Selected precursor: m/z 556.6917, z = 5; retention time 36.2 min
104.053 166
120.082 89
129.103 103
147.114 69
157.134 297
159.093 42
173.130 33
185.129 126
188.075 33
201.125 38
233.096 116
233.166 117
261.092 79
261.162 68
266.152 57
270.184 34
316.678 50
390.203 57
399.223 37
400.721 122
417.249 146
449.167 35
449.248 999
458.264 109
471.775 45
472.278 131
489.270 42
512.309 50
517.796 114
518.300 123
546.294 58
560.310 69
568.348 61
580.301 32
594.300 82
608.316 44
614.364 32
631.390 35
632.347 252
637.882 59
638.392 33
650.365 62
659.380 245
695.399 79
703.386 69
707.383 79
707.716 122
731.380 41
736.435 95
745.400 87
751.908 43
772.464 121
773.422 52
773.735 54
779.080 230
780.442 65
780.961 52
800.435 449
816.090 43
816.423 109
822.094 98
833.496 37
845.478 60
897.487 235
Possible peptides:
1. ALMETNGDMEKAVDFLREKGLAAAAK | probable, 90%
PTMs: none
Mass error: +6.4 ppm
Share of listed intensity explained: 26%
Bonds covered: 9 of 25
Protein match: Elongation factor Ts (tsf, A0A1M6B2X9)
Observed mass: 2778.422 Da
Interpreted peaks: 104.053: Imm-M, 120.082: Imm-F, 129.103: y1-H2O, 147.114: y1, 157.134: a2, 185.129: b2, 201.125: y2-NH3, 637.882: y12++, 695.399: y13++, 707.383: y20+++, 707.716: y20+++ iso1, 736.435: y14-NH3++, 745.400: y21+++, 779.080: y22+++, 780.442: y15++, 822.094: y23+++
Probably co-isolated: FLEVIGLPPAPQM[Oxidation]IK [z=3] - 261.162: b2, 390.203: b3, 489.270: b4, 632.347: y5, 659.380: b6, 703.386: y6, 772.464: b7, 800.435: y7, 897.487: y8

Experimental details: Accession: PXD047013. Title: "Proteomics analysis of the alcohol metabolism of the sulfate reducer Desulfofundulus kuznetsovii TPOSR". Organism(s): Desulfofundulus sp. TPOSR. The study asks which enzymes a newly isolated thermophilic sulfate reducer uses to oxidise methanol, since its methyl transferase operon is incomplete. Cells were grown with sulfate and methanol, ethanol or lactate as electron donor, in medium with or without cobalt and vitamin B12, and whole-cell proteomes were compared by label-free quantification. Experimental condition: strain: TPOSR (DSM 110707); genome: GCF_011393055.1; material: cells; treatment: lactate (20 mM) as electron donor; time: mid-exponential phase. Proteins were digested with trypsin. Fragmentation by HCD; spectra measured on Orbitrap Exploris 480.